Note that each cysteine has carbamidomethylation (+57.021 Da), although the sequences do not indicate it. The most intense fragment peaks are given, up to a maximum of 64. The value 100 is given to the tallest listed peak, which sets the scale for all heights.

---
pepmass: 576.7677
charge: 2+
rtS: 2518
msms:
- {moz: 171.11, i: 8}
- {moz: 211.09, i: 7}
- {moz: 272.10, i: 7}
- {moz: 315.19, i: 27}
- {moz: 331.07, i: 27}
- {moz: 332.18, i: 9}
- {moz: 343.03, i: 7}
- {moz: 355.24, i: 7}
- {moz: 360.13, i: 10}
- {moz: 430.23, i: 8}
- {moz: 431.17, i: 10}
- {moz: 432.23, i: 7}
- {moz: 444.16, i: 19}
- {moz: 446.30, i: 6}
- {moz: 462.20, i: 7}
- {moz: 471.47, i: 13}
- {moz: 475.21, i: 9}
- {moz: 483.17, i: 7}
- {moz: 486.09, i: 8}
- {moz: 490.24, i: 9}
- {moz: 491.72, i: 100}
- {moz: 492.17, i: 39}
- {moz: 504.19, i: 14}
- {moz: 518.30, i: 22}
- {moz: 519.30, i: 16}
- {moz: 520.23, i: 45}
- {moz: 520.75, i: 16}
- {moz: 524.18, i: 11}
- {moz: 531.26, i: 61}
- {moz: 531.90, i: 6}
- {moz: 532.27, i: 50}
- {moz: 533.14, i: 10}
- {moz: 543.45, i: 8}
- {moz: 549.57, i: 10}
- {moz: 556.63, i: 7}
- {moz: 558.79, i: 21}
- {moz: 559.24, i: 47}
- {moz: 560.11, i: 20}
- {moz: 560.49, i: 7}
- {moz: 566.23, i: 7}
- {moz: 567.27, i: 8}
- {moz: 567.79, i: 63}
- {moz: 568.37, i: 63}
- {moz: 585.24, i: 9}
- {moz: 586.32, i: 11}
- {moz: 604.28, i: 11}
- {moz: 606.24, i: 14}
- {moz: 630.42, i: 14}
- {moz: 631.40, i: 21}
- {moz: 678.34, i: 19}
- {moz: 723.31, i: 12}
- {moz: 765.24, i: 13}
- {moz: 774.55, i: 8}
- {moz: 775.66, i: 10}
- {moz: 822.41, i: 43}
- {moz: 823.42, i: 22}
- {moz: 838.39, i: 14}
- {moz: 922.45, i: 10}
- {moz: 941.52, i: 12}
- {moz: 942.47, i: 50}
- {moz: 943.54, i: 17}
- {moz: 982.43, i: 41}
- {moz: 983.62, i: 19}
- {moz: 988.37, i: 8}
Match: AVCGSFTDPAK [0.99]
PTMs: only the fixed ones | Calculated mass: 1151.5281 Da | Mass error: -6.3 ppm | Backbone bonds with an ion: 7 of 10 | Taxon: Prymnesium parvum | Measured neutral mass: 1151.521 Da | Stretches of unproven order: A1-V2, P9-K11
Peaks accounted for: y3 = 315.19 | y4 = 430.23 | y5 = 531.26 | y6 = 678.34 | y7 = 765.24 | y8 = 822.41 | y9 = 982.43 | y9 2+ = 491.72 | b2 = 171.11 | b3 = 331.07 | b5 = 475.21 | b7 = 723.31 | b8 = 838.39 | b6-H2O = 604.28 | b10-H2O = 988.37 | a4 = 360.13 | parent-H2O 2+ = 567.79 | y8 13C = 823.42 | y9 13C = 983.62

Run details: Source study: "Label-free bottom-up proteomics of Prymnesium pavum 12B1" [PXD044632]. The sample is from Prymnesium parvum. Recorded for this sample: strain: 12B1; material: lyophilized cell pellet; extract: tryptic peptides (urea/SDS lysate). The proteins were cleaved with trypsin. The mass spectrometer used was Orbitrap Fusion, with CID as the fragmentation method. Fragment tolerance: 0.5 m/z.